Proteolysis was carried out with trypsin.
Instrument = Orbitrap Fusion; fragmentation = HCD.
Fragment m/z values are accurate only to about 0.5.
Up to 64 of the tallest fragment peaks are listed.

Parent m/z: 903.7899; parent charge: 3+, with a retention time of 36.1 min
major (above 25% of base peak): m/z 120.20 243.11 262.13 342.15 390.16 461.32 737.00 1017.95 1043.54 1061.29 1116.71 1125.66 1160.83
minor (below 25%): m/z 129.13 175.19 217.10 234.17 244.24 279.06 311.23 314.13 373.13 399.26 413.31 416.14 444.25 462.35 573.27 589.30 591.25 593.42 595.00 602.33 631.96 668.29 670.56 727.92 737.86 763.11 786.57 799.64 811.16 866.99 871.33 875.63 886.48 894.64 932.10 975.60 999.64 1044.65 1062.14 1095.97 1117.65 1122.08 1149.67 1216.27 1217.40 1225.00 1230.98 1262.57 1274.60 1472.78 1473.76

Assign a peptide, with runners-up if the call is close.
FNQAQSGNIQSTVMLDKQKELDSK
Assignment confidence: confident

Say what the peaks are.
120.20 F immonium; 129.13 y1-H2O; 175.19 y3++; 217.10 y2-NH3; 234.17 y2; 262.13 b2; 373.13 b3-NH3; 390.16 b3; 444.25 b4-NH3 or y4-H2O; 461.32 b4; 573.27 y5-H2O; 589.30 b5; 591.25 y5; 602.33 y10++; 875.63 y15++; 932.10 b17++ or y16++; 975.60 y8; 1017.95 y18++; 1061.29 y19++; 1160.83 y21++; 1225.00 y22++